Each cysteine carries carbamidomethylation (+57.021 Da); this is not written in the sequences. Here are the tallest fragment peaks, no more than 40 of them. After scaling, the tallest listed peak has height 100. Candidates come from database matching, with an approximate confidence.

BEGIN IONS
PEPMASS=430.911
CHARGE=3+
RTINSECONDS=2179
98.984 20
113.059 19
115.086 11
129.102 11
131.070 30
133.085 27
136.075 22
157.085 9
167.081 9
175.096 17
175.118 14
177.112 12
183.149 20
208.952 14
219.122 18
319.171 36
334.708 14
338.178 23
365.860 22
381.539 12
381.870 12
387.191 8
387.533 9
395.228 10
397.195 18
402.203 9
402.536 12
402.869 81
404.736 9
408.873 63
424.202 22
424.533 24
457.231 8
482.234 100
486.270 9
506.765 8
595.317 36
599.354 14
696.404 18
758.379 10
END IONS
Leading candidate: PKPIPYIYGSR (very high, 99%)
Modifications: none; Formula: C62H95N15O15; Bond coverage: 5 of 10; Protein match: Glucose-6-phosphate 1-dehydrogenase (G6PD, P11413); Order not fixed by the main ion series: P1-P5, G9-S10
Peak identities: y4 482.234; y5 595.317; y3 319.171; imm Y 136.075; b6 696.404; y1 175.118; y6 758.379

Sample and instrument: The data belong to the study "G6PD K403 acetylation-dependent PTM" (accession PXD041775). In terms of species, the sample is from Homo sapiens. The study asks which posttranslational modifications of G6PD depend on acetylation of lysine 403. Site-specifically acetylated, Flag-tagged G6PD (acetyl-K403, or a control variant) was expressed in HEK293T cells by genetic code expansion, co-expressed with active Fyn kinase or catalytically inactive Fyn. It was then immunoprecipitated and analysed by LC-MS/MS for modification sites. Sample conditions: strain: HEK293T; material: immunoprecipitated Flag-tagged G6PD (gel band); extract: anti-Flag immunoprecipitation, in-gel tryptic digest. The peptides come from proteins digested with trypsin. Setup: Q Exactive, HCD.